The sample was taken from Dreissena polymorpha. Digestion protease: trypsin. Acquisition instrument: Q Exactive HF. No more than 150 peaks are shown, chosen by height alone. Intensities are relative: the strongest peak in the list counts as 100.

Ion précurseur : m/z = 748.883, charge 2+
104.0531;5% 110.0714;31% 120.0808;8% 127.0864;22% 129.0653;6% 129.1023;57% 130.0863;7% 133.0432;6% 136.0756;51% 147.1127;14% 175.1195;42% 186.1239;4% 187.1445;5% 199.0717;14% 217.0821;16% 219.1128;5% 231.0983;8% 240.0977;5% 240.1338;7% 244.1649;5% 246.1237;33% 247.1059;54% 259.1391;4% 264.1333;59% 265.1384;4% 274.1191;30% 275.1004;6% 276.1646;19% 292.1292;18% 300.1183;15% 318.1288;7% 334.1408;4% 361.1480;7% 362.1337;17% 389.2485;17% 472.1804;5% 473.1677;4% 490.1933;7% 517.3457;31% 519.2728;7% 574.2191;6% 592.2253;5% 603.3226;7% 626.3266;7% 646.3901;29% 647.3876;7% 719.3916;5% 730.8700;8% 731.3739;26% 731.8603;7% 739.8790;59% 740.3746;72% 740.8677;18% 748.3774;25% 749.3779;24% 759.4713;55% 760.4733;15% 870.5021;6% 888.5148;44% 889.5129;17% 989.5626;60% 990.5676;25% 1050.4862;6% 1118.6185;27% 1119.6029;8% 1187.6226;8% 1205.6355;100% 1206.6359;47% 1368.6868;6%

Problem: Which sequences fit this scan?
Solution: QYSETELEKITR (0.99)

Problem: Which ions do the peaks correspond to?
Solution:
- y10, 1205.64
- parent-NH3++, 740.37
- y8, 989.56
- parent-H2O++, 739.88
- a2, 264.13
- y6, 759.47
- imm Y, 136.08
- y10 isotope, 1206.64
- y7, 888.51
- y1, 175.12
- y4, 517.35
- b2-H2O, 274.12
- y5, 646.39
- y8 isotope, 990.57
- y2, 276.16
- b2, 292.13
- b3-NH3, 362.13
- y3, 389.25
- y7 isotope, 889.51
- int SE, 217.08
- int SET-H2O, 300.12
- y6 isotope, 760.47
- int SE-H2O, 199.07
- int ET, 231.10
- y10-H2O, 1187.62
- int SET, 318.13
- y10++, 603.32
- b4-H2O, 490.19
- y5 isotope, 647.39
- b3-H2O, 361.15
- b2-NH3, 275.10
- y7-H2O, 870.50
- b5-NH3, 592.23
- y2-NH3, 259.14
- a2 isotope, 265.14

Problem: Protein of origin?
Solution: glutamate dehydrogenase [NAD(P)(+)] (DPMN_024306, A0A9D4LPJ0), residues 177 to 188.

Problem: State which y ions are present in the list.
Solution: y1, y2, y3, y4, y5, y6, y7, y8 and y10.

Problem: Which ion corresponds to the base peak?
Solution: Assignment for m/z 1205.6355: y10, i.e. the last 10 residues (SETELEKITR), charge 1+.

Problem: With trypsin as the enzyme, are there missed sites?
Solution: It contains 1, located after K9.